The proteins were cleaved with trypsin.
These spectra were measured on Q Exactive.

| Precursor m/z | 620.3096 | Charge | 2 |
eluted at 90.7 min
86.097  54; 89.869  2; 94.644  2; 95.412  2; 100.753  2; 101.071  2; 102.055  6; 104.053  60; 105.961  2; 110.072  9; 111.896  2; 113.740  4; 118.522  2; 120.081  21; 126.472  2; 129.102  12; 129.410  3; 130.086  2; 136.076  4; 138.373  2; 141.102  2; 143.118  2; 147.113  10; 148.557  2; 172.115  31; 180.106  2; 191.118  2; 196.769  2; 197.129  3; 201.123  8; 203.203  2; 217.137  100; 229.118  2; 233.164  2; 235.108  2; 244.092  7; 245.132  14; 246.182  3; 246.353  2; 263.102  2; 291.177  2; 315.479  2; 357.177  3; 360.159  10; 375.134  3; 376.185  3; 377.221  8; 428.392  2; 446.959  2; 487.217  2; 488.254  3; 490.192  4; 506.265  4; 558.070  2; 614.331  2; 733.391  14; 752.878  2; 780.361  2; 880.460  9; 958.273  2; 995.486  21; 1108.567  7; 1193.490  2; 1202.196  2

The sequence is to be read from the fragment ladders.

Precursor m/z 620.3096, charge 2+, neutral mass 1238.605 Da.

y series, C-terminal residue first, counted from water plus a proton (19.018):
y1 147.113: +128.095 = K
y2 246.182: +99.069 = V
y3 377.221: +131.039 = M
y4 506.265: +129.044 = E
y6 733.391: +227.126 = a mass that would fit A + R, or L/I + N, or Q + V
y7 880.460: +147.069 = F
y8 995.486: +115.026 = D
y9 1108.567: +113.081 = L/I
Going from the last y ion to the whole peptide (MH+): 131.04 = M

Starting from a proton (1.007), the b series reads from the N-terminus:
b2 245.132: +244.125 = a mass that would fit F + P, or L/I + M
b3 360.159: +115.027 = D

Putting the steps together: MLDF<gap 227.126>EMVK. This is not a full sequence. L = Leu or Ile.

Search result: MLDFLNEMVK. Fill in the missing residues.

- LN: calculated 227.127, observed 227.126
The whole peptide comes to 1238.604 Da, against 1238.605 measured.

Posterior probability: 0.99
Assigned peaks: 217.137 [a2]; 104.053 [immonium M]; 86.097 [immonium L/I]; 120.081 [immonium F]; 995.486 [y8]; 245.132 [b2]; 733.391 [y6]; 129.102 [y1-H2O]; 360.159 [b3]; 147.113 [y1]; 880.460 [y7]; 377.221 [y3]; 201.123 [internal LD-CO]; 1108.567 [y9]; 244.092 [internal NE]; 102.055 [immonium E]; 506.265 [y4]; 376.185 [internal LDF]; 375.134 [internal NEM]; 357.177 [internal LNE]; 488.254 [y4-H2O]; 246.182 [y2]; 263.102 [internal DF]; 229.118 [internal LD]; 130.086 [y1-NH3]; 235.108 [internal DF-CO]